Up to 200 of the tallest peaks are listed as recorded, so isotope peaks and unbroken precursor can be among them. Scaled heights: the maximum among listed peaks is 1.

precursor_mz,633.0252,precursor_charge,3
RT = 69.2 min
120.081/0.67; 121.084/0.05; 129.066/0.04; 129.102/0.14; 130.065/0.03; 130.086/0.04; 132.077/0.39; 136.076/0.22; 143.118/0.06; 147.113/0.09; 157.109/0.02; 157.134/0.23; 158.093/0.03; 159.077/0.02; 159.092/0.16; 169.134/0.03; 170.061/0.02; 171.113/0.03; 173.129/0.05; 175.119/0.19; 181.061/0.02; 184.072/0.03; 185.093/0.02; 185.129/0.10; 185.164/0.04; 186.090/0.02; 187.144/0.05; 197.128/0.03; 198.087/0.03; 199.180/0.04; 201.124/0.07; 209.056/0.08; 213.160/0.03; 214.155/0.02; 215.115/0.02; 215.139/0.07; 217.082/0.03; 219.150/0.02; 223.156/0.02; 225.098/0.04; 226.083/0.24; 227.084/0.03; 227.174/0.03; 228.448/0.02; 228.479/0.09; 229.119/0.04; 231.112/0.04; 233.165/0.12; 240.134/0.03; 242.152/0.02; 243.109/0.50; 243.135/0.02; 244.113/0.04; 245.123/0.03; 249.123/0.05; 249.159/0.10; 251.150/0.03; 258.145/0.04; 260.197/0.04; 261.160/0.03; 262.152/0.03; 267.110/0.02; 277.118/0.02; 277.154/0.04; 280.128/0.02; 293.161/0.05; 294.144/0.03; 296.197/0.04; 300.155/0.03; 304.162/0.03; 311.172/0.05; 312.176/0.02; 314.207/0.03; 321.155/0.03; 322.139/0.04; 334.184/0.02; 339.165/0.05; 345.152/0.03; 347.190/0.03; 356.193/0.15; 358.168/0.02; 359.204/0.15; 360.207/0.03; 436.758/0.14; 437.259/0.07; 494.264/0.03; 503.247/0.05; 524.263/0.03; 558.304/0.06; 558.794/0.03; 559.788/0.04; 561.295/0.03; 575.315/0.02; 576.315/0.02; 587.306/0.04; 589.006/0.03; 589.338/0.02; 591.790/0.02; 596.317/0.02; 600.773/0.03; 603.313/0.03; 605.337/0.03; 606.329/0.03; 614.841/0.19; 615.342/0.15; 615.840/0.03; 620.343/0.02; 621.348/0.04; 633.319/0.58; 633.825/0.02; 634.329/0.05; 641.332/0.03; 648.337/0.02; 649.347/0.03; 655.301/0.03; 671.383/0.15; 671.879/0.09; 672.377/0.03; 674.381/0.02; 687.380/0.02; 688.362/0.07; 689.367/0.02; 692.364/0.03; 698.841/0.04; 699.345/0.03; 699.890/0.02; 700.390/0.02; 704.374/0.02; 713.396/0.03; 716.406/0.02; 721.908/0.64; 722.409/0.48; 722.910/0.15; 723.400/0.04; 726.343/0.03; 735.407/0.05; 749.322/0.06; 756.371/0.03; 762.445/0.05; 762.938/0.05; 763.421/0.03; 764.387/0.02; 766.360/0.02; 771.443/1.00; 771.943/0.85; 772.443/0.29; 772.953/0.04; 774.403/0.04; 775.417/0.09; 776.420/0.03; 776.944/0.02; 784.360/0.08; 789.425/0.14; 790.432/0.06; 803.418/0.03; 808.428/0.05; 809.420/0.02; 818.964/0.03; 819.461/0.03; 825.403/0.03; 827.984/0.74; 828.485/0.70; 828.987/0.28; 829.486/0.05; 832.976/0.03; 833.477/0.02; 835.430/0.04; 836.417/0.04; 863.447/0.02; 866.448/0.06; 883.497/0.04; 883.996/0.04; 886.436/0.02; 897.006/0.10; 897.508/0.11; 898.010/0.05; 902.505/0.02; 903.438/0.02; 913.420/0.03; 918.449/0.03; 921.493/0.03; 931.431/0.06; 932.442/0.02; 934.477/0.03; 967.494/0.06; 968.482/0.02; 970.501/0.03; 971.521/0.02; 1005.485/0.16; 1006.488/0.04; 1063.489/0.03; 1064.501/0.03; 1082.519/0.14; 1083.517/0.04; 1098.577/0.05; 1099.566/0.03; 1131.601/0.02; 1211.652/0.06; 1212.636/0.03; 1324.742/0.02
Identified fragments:
- y1 +R, 175.119
- y2 +S, 262.152
- y6, 716.406
- y7(2+) +R, 436.758
- y9(2+) +QD, 558.304
- y10(2+) +L, 614.841
- y11(2+) +I, 671.383
- y12(2+) +T, 721.908
- y13(2+) +V, 771.443
- y14(2+) +I, 827.984
- b2 +NQ, 243.109
- b3 +I, 356.193
- y1-H2O, 157.109
- y1-NH3, 158.093
- y2-NH3, 245.123
- y5-H2O(2+), 293.161
- y8-NH3, 970.501
- y10-NH3, 1211.652
- y10-NH3(2+), 606.329
- y11-NH3, 1324.742
- y12-NH3(2+), 713.396
- y15-NH3(2+), 883.497
- b2-H2O, 225.098
- b2-NH3, 226.083
- b3-NH3, 339.165
- a2, 215.115
- internal-VT-CO, 173.129
- internal-IV-CO, 185.164
- internal-TI-CO, 187.144
- internal-TI-H2O, 197.128
- internal-IL-CO, 199.180
- internal-VT, 201.124
- internal-IV, 213.160
- internal-QI-CO, 214.155
- internal-TI, 215.139
- internal-IL, 227.174
- internal-QI, 242.152
- internal-IVT-H2O, 296.197
- internal-IVT, 314.207
- b2-NH3 isotope, 227.084
- b2 isotope, 244.113
- y7(2+) isotope, 437.259
- y10(2+) isotope, 615.342
- y10(2+) 2nd isotope, 615.840
- y11(2+) isotope, 671.879
- y11(2+) 2nd isotope, 672.377
- y12(2+) isotope, 722.409
- y12(2+) 2nd isotope, 722.910
- y13(2+) isotope, 771.943
- y13(2+) 2nd isotope, 772.443
- y14(2+) isotope, 828.485
- y14(2+) 2nd isotope, 828.987
- y14(2+) 3rd isotope, 829.486
- y15-NH3(2+) isotope, 883.996
Matches:
  NQIVTILQDRLNQVSR - very high
Modified residues: none; Precursor error: -0.2 ppm; Protein: Cell division control protein 6 homolog (CDC6, Q99741); Taxon: Homo sapiens; Precursor neutral mass: 1896.054 Da; Residues the ladder does not order: N1-Q2, Q8-D9, L11-V14

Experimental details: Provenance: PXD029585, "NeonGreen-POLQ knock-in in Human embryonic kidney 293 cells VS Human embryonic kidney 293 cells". organism=Homo sapiens. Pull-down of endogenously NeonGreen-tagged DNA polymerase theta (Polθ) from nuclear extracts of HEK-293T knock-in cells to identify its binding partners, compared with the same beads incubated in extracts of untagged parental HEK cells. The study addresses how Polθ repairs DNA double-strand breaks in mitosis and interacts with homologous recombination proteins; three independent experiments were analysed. Recorded for this sample: strain: HEK-293T; material: nuclear extract; extract: mNeonGreen-Trap immunoprecipitation. The proteins had been digested by trypsin. Spectra were acquired by HCD fragmentation; the instrument was Orbitrap Exploris 480.